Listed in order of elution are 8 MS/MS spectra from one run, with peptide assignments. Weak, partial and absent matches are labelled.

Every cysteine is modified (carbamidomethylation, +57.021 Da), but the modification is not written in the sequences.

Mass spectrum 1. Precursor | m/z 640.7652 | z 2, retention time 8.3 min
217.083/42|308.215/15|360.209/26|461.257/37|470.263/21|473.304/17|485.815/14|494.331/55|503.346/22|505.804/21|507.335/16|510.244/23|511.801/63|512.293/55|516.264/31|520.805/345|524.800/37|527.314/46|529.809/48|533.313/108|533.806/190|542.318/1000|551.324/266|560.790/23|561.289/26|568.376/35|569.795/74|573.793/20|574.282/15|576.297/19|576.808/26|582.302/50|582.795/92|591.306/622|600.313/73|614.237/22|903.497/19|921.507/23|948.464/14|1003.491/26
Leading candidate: not identified

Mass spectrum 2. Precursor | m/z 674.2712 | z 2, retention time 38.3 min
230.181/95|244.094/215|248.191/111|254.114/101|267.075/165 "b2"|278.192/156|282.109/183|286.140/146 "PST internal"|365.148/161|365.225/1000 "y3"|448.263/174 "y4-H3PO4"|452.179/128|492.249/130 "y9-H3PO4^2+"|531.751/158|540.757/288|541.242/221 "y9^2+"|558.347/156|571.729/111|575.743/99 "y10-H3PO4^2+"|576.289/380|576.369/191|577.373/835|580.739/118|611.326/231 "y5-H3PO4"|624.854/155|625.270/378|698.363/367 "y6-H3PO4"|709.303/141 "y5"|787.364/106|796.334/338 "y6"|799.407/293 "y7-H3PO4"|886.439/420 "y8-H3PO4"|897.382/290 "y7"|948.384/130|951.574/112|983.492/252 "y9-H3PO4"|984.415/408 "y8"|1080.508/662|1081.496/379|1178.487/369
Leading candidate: VS[Phospho]PSTSYT[Phospho]PSR[Label:13C(6)] (confidence 98%)

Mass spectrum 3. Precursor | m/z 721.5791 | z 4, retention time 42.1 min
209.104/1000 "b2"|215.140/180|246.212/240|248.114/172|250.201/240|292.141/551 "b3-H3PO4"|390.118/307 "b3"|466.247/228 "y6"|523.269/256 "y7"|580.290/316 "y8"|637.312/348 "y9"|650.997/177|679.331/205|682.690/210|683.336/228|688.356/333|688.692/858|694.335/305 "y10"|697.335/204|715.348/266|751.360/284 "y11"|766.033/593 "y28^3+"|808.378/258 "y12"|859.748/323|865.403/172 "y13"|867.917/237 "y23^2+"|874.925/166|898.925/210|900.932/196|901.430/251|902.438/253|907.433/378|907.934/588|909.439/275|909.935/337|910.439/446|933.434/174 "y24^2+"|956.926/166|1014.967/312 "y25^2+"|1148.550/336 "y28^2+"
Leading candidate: AHT[Phospho]PTPGIYMGR[Label:13C(6)]PTHSGGGGGGGGGGGGGGGGR[Label:13C(6)] (confidence 90%)

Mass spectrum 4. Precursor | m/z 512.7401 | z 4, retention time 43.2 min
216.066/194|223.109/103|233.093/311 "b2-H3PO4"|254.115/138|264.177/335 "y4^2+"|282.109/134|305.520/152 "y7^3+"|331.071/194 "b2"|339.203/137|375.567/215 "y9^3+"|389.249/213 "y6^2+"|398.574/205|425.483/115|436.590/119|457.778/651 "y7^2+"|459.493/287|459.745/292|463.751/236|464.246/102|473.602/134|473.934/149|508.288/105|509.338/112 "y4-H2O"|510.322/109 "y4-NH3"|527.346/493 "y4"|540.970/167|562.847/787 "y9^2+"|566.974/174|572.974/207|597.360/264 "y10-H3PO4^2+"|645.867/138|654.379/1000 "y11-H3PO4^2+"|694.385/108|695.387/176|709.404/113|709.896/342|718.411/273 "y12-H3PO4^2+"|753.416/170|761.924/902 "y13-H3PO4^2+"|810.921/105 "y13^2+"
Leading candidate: YS[Phospho]PSQNS[Phospho]PIHHIPSR[Label:13C(6)]R[Label:13C(6)] (confidence 80%); else Y[Phospho]SPSQNS[Phospho]PIHHIPSR[Label:13C(6)]R[Label:13C(6)] (confidence 15%)
Positional isomers that this scan does not fully resolve.

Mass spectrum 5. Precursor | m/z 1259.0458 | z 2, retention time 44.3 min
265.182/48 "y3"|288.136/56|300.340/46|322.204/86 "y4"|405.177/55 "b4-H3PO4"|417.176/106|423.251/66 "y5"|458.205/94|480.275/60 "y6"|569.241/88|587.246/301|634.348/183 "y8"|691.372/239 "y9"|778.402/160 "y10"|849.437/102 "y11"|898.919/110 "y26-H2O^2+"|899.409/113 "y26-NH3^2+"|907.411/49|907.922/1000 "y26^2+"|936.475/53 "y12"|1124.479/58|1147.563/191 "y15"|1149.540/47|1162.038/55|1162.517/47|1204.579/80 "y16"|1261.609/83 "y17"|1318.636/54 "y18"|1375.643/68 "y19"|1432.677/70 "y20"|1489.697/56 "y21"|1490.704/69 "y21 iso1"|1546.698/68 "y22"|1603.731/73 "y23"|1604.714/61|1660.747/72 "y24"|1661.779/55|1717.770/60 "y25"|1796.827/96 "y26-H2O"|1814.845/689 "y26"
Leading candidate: TSS[Phospho]FAEPGGGGGGGGGGPGGSASGPGGTGGGK[Label:2H(4)] (confidence 30%); else TS[Phospho]SFAEPGGGGGGGGGGPGGSASGPGGTGGGK[Label:2H(4)] (confidence 30%); else T[Phospho]SSFAEPGGGGGGGGGGPGGSASGPGGTGGGK[Label:2H(4)] (confidence 25%)
Positional isomers that this scan does not fully resolve.

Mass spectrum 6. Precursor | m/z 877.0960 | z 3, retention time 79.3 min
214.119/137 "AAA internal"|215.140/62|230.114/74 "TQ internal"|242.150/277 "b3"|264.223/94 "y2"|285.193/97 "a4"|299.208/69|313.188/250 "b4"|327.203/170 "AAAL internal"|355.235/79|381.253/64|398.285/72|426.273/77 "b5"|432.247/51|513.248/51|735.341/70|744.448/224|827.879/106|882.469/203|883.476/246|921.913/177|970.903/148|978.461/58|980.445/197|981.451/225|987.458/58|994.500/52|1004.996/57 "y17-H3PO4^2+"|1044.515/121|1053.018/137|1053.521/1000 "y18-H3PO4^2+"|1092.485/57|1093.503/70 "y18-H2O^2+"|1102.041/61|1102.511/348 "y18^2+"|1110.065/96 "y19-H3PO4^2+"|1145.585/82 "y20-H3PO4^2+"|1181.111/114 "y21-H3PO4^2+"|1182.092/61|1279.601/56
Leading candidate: VAAALPGMESTQDR[Label:13C(6)]S[Phospho]R[Label:13C(6)]EDMIDIK[Label:2H(4)] (confidence 45%); else VAAALPGMES[Phospho]TQDR[Label:13C(6)]SR[Label:13C(6)]EDMIDIK[Label:2H(4)] (confidence 30%); else VAAALPGMEST[Phospho]QDR[Label:13C(6)]SR[Label:13C(6)]EDMIDIK[Label:2H(4)] (confidence 15%)
Positional isomers that this scan does not fully resolve.

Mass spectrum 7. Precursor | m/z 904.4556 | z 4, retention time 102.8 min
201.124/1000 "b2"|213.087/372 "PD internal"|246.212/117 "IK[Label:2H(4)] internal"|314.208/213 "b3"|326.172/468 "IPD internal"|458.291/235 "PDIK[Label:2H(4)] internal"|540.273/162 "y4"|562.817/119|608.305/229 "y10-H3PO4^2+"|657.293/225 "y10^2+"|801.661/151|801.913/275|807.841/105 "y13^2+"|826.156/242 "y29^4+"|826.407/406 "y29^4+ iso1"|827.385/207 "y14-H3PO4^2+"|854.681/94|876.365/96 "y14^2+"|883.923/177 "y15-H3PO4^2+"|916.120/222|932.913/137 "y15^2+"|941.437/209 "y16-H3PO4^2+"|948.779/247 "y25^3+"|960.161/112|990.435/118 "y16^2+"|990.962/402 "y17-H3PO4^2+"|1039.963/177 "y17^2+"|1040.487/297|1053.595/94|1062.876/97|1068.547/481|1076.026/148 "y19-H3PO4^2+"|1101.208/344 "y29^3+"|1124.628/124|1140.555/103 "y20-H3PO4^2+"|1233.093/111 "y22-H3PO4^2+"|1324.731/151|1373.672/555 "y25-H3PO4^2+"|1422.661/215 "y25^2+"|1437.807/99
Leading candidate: SLIPDIK[Label:2H(4)]PLAGQEAVVDLHADDSR[Label:13C(6)]IS[Phospho]EDETER[Label:13C(6)] (confidence 55%); else SLIPDIK[Label:2H(4)]PLAGQEAVVDLHADDS[Phospho]R[Label:13C(6)]ISEDETER[Label:13C(6)] (confidence 35%)
Positional isomers that this scan does not fully resolve.

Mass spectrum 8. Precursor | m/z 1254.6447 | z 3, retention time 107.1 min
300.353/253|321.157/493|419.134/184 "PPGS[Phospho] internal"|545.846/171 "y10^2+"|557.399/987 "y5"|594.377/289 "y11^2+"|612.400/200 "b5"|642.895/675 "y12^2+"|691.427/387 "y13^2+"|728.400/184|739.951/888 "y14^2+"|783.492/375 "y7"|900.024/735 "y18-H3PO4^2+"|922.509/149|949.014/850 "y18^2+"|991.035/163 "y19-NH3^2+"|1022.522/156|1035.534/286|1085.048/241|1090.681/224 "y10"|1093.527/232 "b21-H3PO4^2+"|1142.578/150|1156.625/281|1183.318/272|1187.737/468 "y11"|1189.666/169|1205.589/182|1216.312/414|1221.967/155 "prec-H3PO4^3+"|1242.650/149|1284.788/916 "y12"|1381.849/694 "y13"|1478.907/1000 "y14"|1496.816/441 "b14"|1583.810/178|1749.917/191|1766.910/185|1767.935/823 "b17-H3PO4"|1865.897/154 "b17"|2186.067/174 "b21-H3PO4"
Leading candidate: K[Label:2H(4)]PSK[Label:2H(4)]YPLCSADAAVS[Phospho]TTPPGS[Phospho]PPPPPPLPEPPVLK[Label:2H(4)] (confidence 55%); else K[Label:2H(4)]PSK[Label:2H(4)]YPLCSADAAVSTT[Phospho]PPGS[Phospho]PPPPPPLPEPPVLK[Label:2H(4)] (confidence 25%); else K[Label:2H(4)]PSK[Label:2H(4)]YPLCSADAAVST[Phospho]TPPGS[Phospho]PPPPPPLPEPPVLK[Label:2H(4)] (confidence 10%)
Positional isomers that this scan does not fully resolve.

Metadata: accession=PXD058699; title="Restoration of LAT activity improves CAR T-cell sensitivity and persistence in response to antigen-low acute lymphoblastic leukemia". Sample source (organism): Homo sapiens. The sample: strain: Jurkat (CD22BBz CAR clone) co-incubated with NALM6; material: cells; time: 15 min co-incubation; extract: phosphopeptides (TiO2 and Fe-NTA enrichment); fraction: high pH fraction 11. Proteins were proteolysed with trypsin. The fragmentation method was HCD, and the measurements were made on Q Exactive HF-X.